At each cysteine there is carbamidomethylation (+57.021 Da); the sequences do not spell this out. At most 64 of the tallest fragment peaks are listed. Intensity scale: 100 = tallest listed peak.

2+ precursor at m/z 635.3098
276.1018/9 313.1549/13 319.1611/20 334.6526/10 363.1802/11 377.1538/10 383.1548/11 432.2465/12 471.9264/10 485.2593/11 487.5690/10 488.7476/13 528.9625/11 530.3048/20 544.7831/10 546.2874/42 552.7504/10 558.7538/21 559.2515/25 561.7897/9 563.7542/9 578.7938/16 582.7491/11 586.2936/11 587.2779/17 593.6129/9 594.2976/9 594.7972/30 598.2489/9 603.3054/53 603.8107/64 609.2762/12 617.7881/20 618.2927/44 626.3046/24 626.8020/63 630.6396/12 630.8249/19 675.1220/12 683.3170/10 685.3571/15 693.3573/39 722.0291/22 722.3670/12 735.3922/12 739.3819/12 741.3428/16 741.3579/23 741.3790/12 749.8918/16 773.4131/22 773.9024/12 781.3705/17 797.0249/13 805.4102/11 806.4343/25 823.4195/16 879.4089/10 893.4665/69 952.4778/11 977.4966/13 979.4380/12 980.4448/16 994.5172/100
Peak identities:
319.1611  y3
432.2465  y4
546.2874  y5
693.3573  y6
806.4343  y7
893.4665  y8
994.5172  y9
561.7897  y10(2+)
276.1018  b2
377.1538  b3
977.4966  y9-NH3
559.2515  b5-H2O
626.3046  p-H2O(2+)
626.8020  p-NH3(2+)
ID: M[+15.9949]QTSLFNIGDK (0.99)
Calculated monoisotopic mass: 1268.6071 Da

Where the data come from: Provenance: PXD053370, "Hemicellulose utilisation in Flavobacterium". The specimen is from Flavobacterium sp. F52. Conditions of this sample: strain: DSM2064 (UW101); material: whole cells; medium: minimal A medium with glucose. Proteins were subjected to digestion with trypsin. Spectrometer: Orbitrap Fusion.